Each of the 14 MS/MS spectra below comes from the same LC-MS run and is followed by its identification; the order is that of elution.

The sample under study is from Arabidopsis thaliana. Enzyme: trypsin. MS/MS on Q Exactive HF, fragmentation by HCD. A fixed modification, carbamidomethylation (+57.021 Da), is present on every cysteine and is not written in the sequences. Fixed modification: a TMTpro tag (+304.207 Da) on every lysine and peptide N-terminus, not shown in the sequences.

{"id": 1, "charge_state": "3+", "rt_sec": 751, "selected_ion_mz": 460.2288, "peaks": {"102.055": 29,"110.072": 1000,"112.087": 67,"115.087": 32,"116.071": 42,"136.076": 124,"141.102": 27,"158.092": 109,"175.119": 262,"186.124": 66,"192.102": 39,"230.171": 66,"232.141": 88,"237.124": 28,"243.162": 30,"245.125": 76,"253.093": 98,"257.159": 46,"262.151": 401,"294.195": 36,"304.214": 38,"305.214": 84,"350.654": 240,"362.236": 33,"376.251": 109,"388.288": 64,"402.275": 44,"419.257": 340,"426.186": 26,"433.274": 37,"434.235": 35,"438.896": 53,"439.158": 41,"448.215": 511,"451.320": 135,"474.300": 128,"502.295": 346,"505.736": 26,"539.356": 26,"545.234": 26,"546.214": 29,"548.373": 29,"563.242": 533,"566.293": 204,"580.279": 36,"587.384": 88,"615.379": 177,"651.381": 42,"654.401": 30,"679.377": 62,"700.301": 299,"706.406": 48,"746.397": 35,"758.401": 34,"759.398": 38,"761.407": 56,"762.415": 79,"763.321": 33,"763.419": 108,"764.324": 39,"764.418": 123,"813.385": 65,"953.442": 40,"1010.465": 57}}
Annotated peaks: 102.055 (imm(E)) | 110.072 (imm(H)) | 112.087 (imm(R-17)) | 158.092 (y1-17) | 175.119 (y1) | 245.125 (y2-17) | 253.093 (int. HD) | 262.151 (y2) | 305.214 (whole tag) | 350.654 (y6(2+)) | 362.236 (b1) | 419.257 (b2) | 438.896 (p-64(3+)) | 439.158 (int. HDGE) | 448.215 (y4) | 502.295 (b3-64) | 545.234 (y5-18) | 546.214 (y5-17) | 563.242 (y5) | 566.293 (b3) | 615.379 (b4-64) | 651.381 (a4) | 679.377 (b4) | 700.301 (y6) | 813.385 (y7) | 953.442 (y9-64)
Interpretation: GGM[Oxidation]IHDGESR (near certain, 99%)

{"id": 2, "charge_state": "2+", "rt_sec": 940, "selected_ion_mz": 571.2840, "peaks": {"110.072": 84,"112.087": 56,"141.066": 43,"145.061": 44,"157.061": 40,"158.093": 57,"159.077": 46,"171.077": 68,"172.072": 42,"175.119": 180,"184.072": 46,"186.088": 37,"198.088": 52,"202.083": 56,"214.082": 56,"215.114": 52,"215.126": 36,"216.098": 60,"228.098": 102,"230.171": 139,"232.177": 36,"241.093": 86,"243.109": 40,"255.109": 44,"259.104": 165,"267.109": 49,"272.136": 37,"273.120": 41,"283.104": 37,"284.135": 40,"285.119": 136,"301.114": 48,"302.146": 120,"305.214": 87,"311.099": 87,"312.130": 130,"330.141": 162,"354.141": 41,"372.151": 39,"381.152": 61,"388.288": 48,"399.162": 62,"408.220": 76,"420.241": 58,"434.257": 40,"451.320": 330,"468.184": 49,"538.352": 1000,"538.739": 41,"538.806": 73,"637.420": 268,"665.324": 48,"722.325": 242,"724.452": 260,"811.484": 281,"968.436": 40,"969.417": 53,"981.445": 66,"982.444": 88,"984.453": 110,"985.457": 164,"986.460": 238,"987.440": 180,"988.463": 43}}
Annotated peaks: 112.087 (imm(R-17)) | 158.093 (y1-17) | 175.119 (y1) | 272.136 (y2-17) | 305.214 (whole tag) | 420.241 (b1) | 665.324 (b3) | 722.325 (y6)
Interpretation: DMNTSNR (very likely, 85%)

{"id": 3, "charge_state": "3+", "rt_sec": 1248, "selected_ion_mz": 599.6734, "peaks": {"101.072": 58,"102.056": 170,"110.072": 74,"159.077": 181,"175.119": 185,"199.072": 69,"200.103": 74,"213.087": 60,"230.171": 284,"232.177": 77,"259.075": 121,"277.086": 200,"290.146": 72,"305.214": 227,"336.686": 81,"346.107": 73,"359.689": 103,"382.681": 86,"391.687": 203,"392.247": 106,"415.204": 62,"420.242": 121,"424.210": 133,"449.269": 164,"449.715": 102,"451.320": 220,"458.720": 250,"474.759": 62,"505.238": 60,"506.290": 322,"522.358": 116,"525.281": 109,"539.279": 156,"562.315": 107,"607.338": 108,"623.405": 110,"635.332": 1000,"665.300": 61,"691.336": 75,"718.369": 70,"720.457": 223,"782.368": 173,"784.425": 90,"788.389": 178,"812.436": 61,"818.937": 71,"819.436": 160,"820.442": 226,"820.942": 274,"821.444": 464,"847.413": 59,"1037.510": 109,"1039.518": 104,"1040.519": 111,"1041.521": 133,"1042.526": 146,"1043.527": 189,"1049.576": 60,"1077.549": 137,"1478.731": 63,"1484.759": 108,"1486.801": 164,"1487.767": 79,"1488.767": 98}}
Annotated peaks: 101.072 (imm(Q)) | 102.056 (imm(E)) | 305.214 (whole tag) | 451.320 (y1) | 474.759 (b5(2+)) | 522.358 (y2) | 539.279 (b6(2+)) | 623.405 (y3) | 720.457 (y4) | 1077.549 (b6)
Interpretation: QRETEEPTAK (very likely, 90%)

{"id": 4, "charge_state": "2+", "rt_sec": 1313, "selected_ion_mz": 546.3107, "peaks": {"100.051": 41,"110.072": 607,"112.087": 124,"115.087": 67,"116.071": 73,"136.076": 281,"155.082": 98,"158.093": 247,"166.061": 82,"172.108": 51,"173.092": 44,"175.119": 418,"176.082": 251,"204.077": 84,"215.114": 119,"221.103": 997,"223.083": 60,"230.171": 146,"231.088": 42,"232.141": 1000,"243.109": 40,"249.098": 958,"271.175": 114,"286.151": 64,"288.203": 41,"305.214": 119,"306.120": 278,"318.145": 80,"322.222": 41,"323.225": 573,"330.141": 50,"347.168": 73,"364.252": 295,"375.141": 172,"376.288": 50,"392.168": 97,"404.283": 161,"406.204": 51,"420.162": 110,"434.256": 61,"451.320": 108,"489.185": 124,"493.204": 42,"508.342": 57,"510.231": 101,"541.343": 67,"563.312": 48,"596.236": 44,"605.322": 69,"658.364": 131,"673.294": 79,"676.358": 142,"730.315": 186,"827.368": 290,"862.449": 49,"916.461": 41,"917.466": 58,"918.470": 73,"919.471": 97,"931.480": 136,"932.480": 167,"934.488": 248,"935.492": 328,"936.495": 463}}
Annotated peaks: 112.087 (imm(R-17)) | 158.093 (y1-17) | 175.119 (y1) | 286.151 (y3-17) | 305.214 (whole tag) | 434.256 (b1) | 605.322 (b3) | 658.364 (y7) | 676.358 (b4)
Interpretation: ENGALGAR (very likely, 90%)

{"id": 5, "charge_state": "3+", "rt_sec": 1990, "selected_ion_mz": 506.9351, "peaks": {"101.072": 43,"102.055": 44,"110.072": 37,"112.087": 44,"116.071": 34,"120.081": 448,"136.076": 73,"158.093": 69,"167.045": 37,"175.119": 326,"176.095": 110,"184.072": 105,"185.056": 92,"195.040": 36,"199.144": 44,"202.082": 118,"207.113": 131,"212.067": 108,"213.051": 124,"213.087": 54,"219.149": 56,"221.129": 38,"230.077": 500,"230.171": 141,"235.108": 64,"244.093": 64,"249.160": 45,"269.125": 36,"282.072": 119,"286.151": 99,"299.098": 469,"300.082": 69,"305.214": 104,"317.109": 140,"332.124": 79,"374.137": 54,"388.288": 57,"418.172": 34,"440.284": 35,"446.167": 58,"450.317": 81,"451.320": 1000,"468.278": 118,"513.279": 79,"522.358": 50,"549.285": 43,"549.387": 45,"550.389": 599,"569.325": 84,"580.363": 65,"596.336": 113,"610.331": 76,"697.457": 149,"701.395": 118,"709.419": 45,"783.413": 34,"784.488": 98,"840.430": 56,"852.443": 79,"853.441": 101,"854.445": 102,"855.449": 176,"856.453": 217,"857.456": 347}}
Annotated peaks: 102.055 (imm(E)) | 112.087 (imm(R-17)) | 136.076 (imm(Y)) | 158.093 (y1-17) | 175.119 (y1) | 305.214 (whole tag) | 440.284 (a1) | 468.278 (b1) | 513.279 (y5) | 569.325 (b2) | 610.331 (y6)
Interpretation: YTPENPPSGPR (very likely, 90%)

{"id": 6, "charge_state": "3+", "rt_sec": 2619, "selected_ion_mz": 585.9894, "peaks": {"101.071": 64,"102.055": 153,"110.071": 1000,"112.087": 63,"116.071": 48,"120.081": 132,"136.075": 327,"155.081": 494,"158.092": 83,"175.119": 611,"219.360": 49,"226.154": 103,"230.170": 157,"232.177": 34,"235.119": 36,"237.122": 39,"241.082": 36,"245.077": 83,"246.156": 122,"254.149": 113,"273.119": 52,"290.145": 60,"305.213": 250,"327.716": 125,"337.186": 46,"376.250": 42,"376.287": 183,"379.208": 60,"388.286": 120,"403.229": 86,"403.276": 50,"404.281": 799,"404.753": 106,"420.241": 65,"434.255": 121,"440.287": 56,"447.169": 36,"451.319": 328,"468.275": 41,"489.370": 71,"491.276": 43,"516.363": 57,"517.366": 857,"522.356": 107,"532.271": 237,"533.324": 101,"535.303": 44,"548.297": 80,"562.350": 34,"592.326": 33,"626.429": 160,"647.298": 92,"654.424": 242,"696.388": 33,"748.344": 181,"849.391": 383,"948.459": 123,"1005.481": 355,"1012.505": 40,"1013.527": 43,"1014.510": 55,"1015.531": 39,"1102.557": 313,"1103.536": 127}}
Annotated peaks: 102.055 (imm(E)) | 110.071 (imm(H)) | 112.087 (imm(R-17)) | 155.081 (int. PG) | 158.092 (y1-17) | 175.119 (y1) | 235.119 (int. HP) | 245.077 (int. DE) | 254.149 (int. PGV) | 273.119 (y2-17) | 290.145 (y2) | 305.213 (whole tag) | 327.716 (b3(2+)) | 376.287 (a1) | 403.229 (y3) | 404.281 (b1) | 404.753 (b5(2+)) | 447.169 (int. TTDE) | 489.370 (a2) | 517.366 (b2) | 532.271 (y4) | 626.429 (a3) | 647.298 (y5) | 654.424 (b3) | 748.344 (y6) | 849.391 (y7) | 948.459 (y8) | 1005.481 (y9)
Interpretation: VIHPGVTTDEIDR (near certain, 99%)

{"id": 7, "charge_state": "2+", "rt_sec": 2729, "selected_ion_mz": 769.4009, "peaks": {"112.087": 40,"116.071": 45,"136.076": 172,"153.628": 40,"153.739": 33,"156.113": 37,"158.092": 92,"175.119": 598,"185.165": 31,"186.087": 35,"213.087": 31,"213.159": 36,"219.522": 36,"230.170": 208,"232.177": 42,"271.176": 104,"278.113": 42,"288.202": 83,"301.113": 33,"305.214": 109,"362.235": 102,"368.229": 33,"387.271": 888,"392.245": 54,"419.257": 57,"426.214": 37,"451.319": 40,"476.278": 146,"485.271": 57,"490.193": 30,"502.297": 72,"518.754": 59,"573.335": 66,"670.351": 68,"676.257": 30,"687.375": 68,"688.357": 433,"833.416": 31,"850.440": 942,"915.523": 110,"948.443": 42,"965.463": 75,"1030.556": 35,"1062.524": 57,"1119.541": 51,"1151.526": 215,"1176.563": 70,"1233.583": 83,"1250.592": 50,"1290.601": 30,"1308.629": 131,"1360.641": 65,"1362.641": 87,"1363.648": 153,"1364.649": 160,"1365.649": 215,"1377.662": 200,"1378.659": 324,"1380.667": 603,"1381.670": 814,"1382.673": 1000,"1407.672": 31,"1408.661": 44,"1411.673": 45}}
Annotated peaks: 112.087 (imm(R-17)) | 136.076 (imm(Y)) | 158.092 (y1-17) | 175.119 (y1) | 185.165 (int. VL-28) | 186.087 (int. NA) | 213.087 (int. PD) | 213.159 (int. VL) | 271.176 (y2-17) | 278.113 (int. YN) | 288.202 (y2) | 301.113 (int. NAD) | 305.214 (whole tag) | 362.235 (b1) | 387.271 (y3) | 419.257 (b2) | 476.278 (b3) | 485.271 (y4-17) | 490.193 (int. PDYN) | 502.297 (y4) | 573.335 (b4) | 670.351 (b5-18) | 676.257 (int. PDYNAD) | 687.375 (y6) | 688.357 (b5) | 833.416 (b6-18) | 850.440 (y7) | 948.443 (b7-17) | 965.463 (b7) | 1062.524 (y9) | 1119.541 (y10) | 1151.526 (b9) | 1176.563 (y11) | 1250.592 (b10)
Interpretation: GGGPDYNADVLR (near certain, 99%)

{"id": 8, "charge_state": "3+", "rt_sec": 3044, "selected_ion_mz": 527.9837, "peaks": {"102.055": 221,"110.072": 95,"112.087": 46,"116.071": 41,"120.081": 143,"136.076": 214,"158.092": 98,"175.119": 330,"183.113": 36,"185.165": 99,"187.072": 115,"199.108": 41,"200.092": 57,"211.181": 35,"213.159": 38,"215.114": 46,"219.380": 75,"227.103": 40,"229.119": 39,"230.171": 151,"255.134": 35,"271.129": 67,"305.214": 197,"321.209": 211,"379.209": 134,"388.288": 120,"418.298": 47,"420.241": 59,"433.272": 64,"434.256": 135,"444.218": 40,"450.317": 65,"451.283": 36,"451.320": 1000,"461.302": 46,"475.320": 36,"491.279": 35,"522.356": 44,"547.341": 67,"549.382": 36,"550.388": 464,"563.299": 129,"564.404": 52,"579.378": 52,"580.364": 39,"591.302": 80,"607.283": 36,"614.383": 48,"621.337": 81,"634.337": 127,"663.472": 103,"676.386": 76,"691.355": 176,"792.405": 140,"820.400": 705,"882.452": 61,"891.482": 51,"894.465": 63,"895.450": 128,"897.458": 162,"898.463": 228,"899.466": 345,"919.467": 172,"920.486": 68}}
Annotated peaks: 102.055 (imm(E)) | 305.214 (whole tag) | 434.256 (b1) | 451.320 (y1) | 550.388 (y2) | 563.299 (b2) | 634.337 (b3) | 663.472 (y3) | 691.355 (b4) | 792.405 (a5) | 820.400 (b5) | 919.467 (b6)
Interpretation: EEAGEVIVK (near certain, 99%)

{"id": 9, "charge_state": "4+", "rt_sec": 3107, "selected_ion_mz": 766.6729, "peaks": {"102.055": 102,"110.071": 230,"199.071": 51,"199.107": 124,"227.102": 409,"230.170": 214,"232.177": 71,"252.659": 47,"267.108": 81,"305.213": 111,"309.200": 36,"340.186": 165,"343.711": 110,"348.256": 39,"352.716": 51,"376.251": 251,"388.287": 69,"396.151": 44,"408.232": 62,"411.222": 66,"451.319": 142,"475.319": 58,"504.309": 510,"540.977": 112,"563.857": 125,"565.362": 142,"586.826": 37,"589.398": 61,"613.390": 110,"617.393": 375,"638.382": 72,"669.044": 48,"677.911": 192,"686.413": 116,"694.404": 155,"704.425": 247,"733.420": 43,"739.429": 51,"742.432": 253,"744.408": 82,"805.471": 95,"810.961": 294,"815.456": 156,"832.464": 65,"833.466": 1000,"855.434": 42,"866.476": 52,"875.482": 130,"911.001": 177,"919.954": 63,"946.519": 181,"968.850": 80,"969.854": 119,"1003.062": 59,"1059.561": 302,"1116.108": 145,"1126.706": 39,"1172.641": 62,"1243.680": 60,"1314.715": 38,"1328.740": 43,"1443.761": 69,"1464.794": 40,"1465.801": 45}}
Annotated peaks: 102.055 (imm(E)) | 110.071 (imm(H)) | 199.107 (int. EP-28) | 227.102 (int. EP) | 267.108 (int. EH) | 305.213 (whole tag) | 340.186 (int. PEL) | 348.256 (a1) | 376.251 (b1) | 396.151 (int. EHE) | 411.222 (int. PELA) | 451.319 (y1) | 504.309 (b2) | 540.977 (y8(3+)) | 563.857 (y4(2+)) | 565.362 (y2) | 589.398 (a3) | 613.390 (y5(2+)) | 617.393 (b3) | 669.044 (y12(3+)) | 677.911 (y6(2+)) | 686.413 (b4-18) | 694.404 (y3) | 704.425 (b4) | 733.420 (y7-18(2+)) | 742.432 (y7(2+)) | 744.408 (y14(3+)) | 805.471 (a5) | 810.961 (y8(2+)) | 815.456 (b5-18) | 833.466 (b5) | 855.434 (b13(2+)) | 866.476 (y9-18(2+)) | 875.482 (y9(2+)) | 911.001 (y10(2+)) | 919.954 (b14(2+)) | 946.519 (y11(2+)) | 1003.062 (y12(2+)) | 1059.561 (b7) | 1116.108 (y14(2+)) | 1126.706 (y4) | 1172.641 (b8) | 1243.680 (b9) | 1314.715 (b10) | 1443.761 (b11)
Interpretation: AQISEPELAAEHEEVKENK (near certain, 99%)

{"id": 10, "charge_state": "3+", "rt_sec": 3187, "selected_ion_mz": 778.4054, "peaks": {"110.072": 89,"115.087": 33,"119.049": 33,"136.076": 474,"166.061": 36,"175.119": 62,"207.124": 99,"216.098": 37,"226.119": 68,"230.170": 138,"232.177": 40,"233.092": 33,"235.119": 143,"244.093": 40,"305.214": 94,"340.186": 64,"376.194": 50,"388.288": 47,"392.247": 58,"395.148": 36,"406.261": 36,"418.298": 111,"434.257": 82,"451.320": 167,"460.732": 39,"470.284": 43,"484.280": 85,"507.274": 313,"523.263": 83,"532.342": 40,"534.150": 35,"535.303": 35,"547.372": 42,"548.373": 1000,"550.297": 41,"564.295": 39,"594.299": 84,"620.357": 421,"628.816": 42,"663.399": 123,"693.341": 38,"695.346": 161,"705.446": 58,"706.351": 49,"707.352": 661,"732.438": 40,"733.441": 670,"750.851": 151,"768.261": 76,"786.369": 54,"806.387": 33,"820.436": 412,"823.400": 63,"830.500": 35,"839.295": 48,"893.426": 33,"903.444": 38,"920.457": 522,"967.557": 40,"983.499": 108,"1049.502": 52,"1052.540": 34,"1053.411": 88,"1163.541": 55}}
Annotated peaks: 110.072 (imm(H)) | 207.124 (int. PH-28) | 235.119 (int. PH) | 305.214 (whole tag) | 392.247 (b1) | 395.148 (int. PHC) | 451.320 (y1) | 484.280 (b6(2+)) | 507.274 (b2) | 534.150 (int. CEED) | 548.373 (y2) | 564.295 (b7(2+)) | 620.357 (b3) | 628.816 (b8(2+)) | 663.399 (y3) | 693.341 (b9(2+)) | 705.446 (a4) | 733.441 (b4) | 750.851 (b10(2+)) | 768.261 (int. PHCEED) | 786.369 (b11(2+)) | 830.500 (b5) | 967.557 (b6)
Interpretation: SDILPHCEEDAVDPK (near certain, 99%)
Probable second peptide in the scan: ETGDIYSTNEPQTAFNSR, 3+, precursor 778.71. Ions: 175.119 (y1) | 376.194 (y3) | 523.263 (y4) | 535.303 (b2) | 594.299 (y5) | 695.346 (y6) | 707.352 (b4) | 820.436 (b5) | 823.400 (y7) | 920.457 (y8) | 983.499 (b6) | 1049.502 (y9) | 1163.541 (y10)

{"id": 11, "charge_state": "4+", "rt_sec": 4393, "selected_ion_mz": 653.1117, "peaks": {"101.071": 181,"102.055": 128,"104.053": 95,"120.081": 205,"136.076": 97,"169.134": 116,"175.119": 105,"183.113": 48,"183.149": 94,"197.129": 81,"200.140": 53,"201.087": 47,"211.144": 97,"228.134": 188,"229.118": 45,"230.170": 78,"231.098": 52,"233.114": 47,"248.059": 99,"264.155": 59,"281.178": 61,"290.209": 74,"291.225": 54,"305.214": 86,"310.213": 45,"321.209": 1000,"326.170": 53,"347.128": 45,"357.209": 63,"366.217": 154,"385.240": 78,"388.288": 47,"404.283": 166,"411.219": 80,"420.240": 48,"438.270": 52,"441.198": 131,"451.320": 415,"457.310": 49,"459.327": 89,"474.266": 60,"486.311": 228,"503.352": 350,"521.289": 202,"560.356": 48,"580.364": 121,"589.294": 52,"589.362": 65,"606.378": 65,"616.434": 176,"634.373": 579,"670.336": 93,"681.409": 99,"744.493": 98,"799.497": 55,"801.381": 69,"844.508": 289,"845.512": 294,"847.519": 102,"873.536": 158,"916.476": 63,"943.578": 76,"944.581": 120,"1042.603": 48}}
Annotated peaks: 101.071 (imm(Q)) | 102.055 (imm(E)) | 305.214 (whole tag) | 404.283 (b1) | 451.320 (y1) | 503.352 (b2) | 580.364 (y2) | 616.434 (b3) | 681.409 (y3) | 744.493 (b4) | 873.536 (b5)
Interpretation: VVIQEPVEDLAESSQTEK (very likely, 90%)

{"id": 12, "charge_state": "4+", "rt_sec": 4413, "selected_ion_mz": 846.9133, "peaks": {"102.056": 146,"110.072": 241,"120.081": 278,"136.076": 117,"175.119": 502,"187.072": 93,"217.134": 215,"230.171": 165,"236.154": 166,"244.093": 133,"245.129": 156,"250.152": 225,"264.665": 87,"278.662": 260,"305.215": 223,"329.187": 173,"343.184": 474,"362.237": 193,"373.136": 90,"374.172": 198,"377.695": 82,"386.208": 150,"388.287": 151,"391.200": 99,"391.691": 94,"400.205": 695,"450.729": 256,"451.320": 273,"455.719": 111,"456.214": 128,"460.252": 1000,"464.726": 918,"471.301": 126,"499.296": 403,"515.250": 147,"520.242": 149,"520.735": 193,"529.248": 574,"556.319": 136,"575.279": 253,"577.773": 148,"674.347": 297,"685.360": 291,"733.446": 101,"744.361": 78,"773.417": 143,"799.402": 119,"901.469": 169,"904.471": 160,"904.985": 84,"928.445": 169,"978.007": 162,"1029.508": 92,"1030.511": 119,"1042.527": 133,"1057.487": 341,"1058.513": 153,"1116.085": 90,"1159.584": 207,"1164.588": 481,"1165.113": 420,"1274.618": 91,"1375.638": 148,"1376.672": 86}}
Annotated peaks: 102.056 (imm(E)) | 110.072 (imm(H)) | 120.081 (imm(F)) | 175.119 (y1) | 187.072 (int. GE) | 217.134 (int. PF-28) | 244.093 (int. EN) | 245.129 (int. PF) | 250.152 (b2(2+)) | 278.662 (b3(2+)) | 305.215 (whole tag) | 343.184 (b4(2+)) | 362.237 (b1) | 373.136 (int. ENE) | 374.172 (int. EPF) | 386.208 (y3-17) | 391.200 (b5-18(2+)) | 391.691 (b5-17(2+)) | 400.205 (b5(2+)) | 455.719 (b6-18(2+)) | 456.214 (b6-17(2+)) | 460.252 (y4) | 464.726 (b6(2+)) | 471.301 (a2) | 499.296 (b2) | 520.242 (b7-18(2+)) | 520.735 (b7-17(2+)) | 529.248 (b7(2+)) | 556.319 (b3) | 575.279 (y5) | 577.773 (b8(2+)) | 674.347 (y6) | 685.360 (b4) | 773.417 (y7) | 799.402 (b5) | 901.469 (y8) | 904.471 (y13(2+)) | 928.445 (b6) | 978.007 (y14(2+)) | 1030.511 (y9) | 1042.527 (y15(2+)) | 1057.487 (b7) | 1164.588 (y17(2+)) | 1375.638 (y12)
Interpretation: GHGENEEPFEFKTDEEQVVDGLDR (very likely, 90%)

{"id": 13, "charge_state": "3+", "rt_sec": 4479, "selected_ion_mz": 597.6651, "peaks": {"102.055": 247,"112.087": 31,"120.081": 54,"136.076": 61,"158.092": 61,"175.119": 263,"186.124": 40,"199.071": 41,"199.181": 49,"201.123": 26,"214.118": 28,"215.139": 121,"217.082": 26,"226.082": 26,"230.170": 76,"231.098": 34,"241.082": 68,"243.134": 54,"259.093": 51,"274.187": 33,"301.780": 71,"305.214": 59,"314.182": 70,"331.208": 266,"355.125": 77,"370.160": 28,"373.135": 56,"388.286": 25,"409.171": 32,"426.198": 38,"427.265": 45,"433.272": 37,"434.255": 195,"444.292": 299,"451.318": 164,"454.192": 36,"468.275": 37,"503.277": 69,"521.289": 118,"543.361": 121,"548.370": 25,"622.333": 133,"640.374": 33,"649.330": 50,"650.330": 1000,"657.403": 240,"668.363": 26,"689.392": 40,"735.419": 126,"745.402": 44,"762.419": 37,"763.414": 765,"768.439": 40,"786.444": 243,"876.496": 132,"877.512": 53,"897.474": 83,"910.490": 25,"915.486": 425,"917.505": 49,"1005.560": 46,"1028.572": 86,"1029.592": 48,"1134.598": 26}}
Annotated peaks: 102.055 (imm(E)) | 112.087 (imm(R-17)) | 158.092 (y1-17) | 175.119 (y1) | 186.124 (int. NV-28) | 199.071 (int. SE-18) | 214.118 (int. NV) | 215.139 (int. EL-28) | 217.082 (int. SE) | 231.098 (int. EE-28) | 241.082 (int. EE-18) | 243.134 (int. EL) | 259.093 (int. EE) | 274.187 (y2) | 305.214 (whole tag) | 314.182 (y3-17) | 331.208 (y3) | 355.125 (int. EEN-18) | 373.135 (int. EEN) | 427.265 (y4-17) | 434.255 (b1) | 444.292 (y4) | 503.277 (b2-18) | 521.289 (b2) | 543.361 (y5) | 622.333 (a3) | 640.374 (y6-17) | 650.330 (b3) | 657.403 (y6) | 735.419 (a4) | 745.402 (b4-18) | 763.414 (b4) | 768.439 (y7-18) | 786.444 (y7) | 876.496 (b5) | 897.474 (y8-18) | 915.486 (y8) | 1028.572 (y9)
Interpretation: ESELIEENVLGVR (near certain, 99%)

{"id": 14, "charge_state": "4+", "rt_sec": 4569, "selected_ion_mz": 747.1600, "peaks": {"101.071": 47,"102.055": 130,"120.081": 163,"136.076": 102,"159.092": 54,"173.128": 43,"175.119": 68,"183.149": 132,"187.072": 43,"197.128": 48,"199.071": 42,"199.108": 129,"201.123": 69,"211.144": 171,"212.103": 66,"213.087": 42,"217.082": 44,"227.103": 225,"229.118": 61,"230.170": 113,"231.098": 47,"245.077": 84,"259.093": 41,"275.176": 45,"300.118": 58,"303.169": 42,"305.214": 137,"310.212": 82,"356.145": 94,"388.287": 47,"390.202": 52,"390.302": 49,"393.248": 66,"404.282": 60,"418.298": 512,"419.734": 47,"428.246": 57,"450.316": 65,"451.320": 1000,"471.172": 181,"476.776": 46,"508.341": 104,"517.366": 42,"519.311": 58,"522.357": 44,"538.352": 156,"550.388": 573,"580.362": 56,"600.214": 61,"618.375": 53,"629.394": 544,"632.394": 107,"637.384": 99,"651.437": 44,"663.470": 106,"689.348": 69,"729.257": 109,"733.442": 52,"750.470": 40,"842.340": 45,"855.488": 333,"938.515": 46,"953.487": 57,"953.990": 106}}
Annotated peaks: 102.055 (imm(E)) | 173.128 (int. VT-28) | 183.149 (int. PI-28) | 199.071 (int. ES-18) | 199.108 (int. PE-28) | 201.123 (int. VT) | 211.144 (int. PI) | 212.103 (int. PN) | 213.087 (int. TE-18) | 217.082 (int. ES) | 227.103 (int. PE) | 231.098 (int. TE) | 245.077 (int. ED) | 259.093 (int. EE) | 305.214 (whole tag) | 310.212 (int. PIV) | 356.145 (int. PEE) | 390.302 (a1) | 418.298 (b1) | 451.320 (y1) | 471.172 (int. PEED) | 550.388 (y2) | 600.214 (int. PEEDE) | 629.394 (b3) | 663.470 (y3) | 729.257 (int. PEEDEE) | 855.488 (b5)
Interpretation: LPNPEPIVTESLPEEDEEIVK (very likely, 90%)